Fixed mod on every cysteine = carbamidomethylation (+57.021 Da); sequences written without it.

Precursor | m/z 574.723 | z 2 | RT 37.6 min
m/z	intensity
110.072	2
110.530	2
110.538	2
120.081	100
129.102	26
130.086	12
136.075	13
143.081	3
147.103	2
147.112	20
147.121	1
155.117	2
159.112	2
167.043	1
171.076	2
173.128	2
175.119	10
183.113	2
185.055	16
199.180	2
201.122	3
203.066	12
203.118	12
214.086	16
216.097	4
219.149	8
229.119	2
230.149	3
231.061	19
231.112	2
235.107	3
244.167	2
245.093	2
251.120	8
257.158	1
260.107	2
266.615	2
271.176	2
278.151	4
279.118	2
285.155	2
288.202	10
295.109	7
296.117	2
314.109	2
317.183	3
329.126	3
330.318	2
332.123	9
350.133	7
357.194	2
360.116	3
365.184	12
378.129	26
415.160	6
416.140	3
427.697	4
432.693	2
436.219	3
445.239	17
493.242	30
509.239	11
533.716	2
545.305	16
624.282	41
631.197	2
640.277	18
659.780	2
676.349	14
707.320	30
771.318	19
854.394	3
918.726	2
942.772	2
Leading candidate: DDFM[+15.9949]MGASMK
Confidence in the match: low
Alternative assignments: DDFMM[+15.9949]GASMK - low
These differ only in where the modification sits.
Measured neutral mass: 1147.431 Da
Interpreted peaks (best match): 120.081 Imm-F, 624.282 y6, 707.320 y7-CH4SO, 493.242 y5, 378.129 b3, 129.102 y1-H2O, 147.112 y1, 231.061 b2, 771.318 y7, 203.066 a2, 130.086 y1-NH3, 365.184 y3, 295.109 int FM[+15.9949], 350.133 a3, 278.151 y2, 216.097 int GAS, 436.219 y4, 360.116 b3-H2O, 260.107 int MGA

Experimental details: Taxon: Homo sapiens. Protease: trypsin. Fragmentation was done with HCD.